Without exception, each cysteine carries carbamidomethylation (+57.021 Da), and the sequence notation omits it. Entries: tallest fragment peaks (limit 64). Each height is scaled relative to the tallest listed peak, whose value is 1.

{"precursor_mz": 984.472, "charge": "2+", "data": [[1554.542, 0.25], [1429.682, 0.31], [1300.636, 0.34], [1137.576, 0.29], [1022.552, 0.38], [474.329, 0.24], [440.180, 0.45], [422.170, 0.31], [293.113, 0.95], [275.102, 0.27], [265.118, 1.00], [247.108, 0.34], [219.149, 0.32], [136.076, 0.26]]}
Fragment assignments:
ion	m/z
immonium Y	136.076
a2	265.118
b2-18	275.102
b2	293.113
b3-18	422.170
b3	440.180
y4	474.329
y9	1022.552
y10	1137.576
y11	1300.636
y12	1429.682
Candidates, best first:
- EYFVEYDGENTFTILK [very likely]
Modified residues: none
Chemical formula: C92H130N18O30
Calculated monoisotopic mass: 1966.9200 Da
Share of listed intensity explained: 84%
Bond coverage: 7 of 15
Measured neutral mass: 1966.929 Da
Peptide ends: one end was not made by the enzyme
Order not fixed by the main ion series: E1-Y2, G8-F12, T13-K16

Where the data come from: Source organism: Rattus norvegicus. Sample conditions: method: nanoLC-MS/MS, data-dependent acquisition, label-free. Enzyme used for proteolysis: trypsin.